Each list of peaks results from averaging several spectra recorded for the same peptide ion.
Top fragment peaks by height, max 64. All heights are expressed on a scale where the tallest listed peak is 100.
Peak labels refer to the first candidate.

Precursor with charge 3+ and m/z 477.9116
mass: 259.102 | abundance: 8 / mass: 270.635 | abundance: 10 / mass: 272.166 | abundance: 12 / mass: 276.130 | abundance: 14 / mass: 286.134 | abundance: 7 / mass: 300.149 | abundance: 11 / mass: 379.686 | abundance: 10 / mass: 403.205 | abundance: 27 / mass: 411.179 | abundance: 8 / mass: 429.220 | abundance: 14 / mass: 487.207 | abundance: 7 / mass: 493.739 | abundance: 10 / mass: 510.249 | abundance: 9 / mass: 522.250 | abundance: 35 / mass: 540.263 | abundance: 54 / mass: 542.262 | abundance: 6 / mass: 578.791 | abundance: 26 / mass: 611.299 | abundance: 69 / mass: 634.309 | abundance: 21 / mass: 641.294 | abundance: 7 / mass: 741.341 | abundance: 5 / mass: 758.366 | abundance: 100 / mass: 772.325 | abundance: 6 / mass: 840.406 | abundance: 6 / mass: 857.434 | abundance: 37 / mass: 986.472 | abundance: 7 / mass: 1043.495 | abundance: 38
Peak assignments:
272.166,y2 +PR
403.205,y3 +M
540.263,y4 +H
270.635,y4²⁺
611.299,y5 +A
758.366,y6 +F
379.686,y6²⁺
857.434,y7 +V
429.220,y7²⁺
986.472,y8 +E
493.739,y8²⁺
1043.495,y9 +G
522.250,y9²⁺
578.791,y10²⁺ +I
276.130,b2 +FQ
741.341,y6-NH3
840.406,y7-NH3
634.309,y11-NH3²⁺
259.102,b2-NH3
286.134,int. GEV
300.149,int. IGE
487.207,int. FAHM
Top hit: FQIGEVFAHMPR [very strong, 99%]
Chemical formula: C66H98N18O16S; Matched intensity: 94%; Bonds covered: 9 of 11

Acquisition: Sample: Zea mays. Fragmented by CID.